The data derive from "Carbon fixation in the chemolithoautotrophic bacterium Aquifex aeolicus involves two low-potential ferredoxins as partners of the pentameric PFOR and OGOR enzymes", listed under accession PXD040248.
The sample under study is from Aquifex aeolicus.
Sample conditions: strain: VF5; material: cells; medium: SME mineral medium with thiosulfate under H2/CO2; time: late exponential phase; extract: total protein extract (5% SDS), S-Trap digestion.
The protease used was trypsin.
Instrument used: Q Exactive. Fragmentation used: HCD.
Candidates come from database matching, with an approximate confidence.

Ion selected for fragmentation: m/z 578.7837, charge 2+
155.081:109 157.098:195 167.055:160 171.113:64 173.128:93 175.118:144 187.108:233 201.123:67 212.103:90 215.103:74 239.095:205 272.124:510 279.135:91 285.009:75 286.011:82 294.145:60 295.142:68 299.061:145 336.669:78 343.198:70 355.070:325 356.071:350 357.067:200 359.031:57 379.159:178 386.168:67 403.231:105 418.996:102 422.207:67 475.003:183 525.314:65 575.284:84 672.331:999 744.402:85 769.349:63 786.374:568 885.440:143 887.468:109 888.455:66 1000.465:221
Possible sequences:
- GVDVNPGDVER | firm
PTMs: none | Elemental formula: C47H77N15O19 | Calculated mass: 1155.5520 Da | Precursor error: +0.7 ppm | Matched intensity: 56% | Backbone bonds with an ion: 7 of 10 | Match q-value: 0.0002 | Source protein: nicotinamidase (pncA, O67117) | Residues: 165-175 | Species: Aquifex aeolicus | Order not fixed by the main ion series: G1-V2, G7-D8, V9-E10
Fragment annotation: 175.118 = y1, 403.231 = y3, 575.284 = y5, 672.331 = y6, 336.669 = y6 2+, 786.374 = y7, 885.440 = y8, 1000.465 = y9, 157.098 = b2, 272.124 = b3, 279.135 = y5-H2O 2+, 769.349 = y7-NH3, 155.081 = int PG, 187.108 = int VD-CO, 212.103 = int NP, 215.103 = int VD